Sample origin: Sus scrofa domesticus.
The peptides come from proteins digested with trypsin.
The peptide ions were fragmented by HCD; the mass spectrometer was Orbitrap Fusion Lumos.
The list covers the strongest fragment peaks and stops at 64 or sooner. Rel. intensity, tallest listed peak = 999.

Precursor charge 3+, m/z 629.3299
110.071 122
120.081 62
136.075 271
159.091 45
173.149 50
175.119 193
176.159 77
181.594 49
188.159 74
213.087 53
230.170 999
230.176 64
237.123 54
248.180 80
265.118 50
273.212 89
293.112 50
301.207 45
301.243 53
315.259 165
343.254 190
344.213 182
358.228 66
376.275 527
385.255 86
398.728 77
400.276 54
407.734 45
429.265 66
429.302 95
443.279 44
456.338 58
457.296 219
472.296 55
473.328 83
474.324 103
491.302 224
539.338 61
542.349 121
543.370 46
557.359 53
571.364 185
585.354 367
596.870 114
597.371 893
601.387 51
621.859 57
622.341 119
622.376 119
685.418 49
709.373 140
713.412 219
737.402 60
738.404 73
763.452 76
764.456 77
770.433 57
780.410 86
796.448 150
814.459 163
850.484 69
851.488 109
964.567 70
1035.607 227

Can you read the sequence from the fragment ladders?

In neutral form, the 3+ precursor at m/z 629.3299 has a mass of 1884.968 Da.

From the C-terminus, the y series, with water plus one proton (19.018) as its origin:
y1 376.275: +357.257 = K(+229.16)
y2 491.302: +115.027 = D
y3 622.341: +131.039 = M
y4 709.373: +87.032 = S
y5 780.410: +71.037 = A
MH+ - last y ion: 1105.57 = a gap that this step does not resolve

Here is the b series, read from the N-terminus and starting from a proton (1.007):
b1 344.213: +343.206 = N with the terminal +229.16
b2 457.296: +113.083 = L/I
b3 585.354: +128.058 = Q
b4 713.412: +128.058 = Q
b5 814.459: +101.047 = T

Across the two ladders, b 814.459 to the complement of y 780.410: 292.11 = maybe E + Y; order not shown

Partial sequence: (tmt)-NLQQT[292.11 Da]ASMDK(tmt). Any L could be I.

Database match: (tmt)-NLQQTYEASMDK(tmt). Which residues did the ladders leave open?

292.11 Da is YE, whose residues add up to 292.106.
Calculated mass 1884.966 Da; observed 1884.968 Da.

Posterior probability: 99%
Fragment annotation: 230.170: tag ion | 376.275: y1 | 585.354: b3 | 136.075: Imm-Y | 491.302: y2 | 713.412: b4 | 457.296: b2 | 344.213: b1 | 814.459: b5 | 796.448: b5-18 | 709.373: y4 | 622.341: y3 | 429.302: a2 | 780.410: y5 | 557.359: a3 | 685.418: a4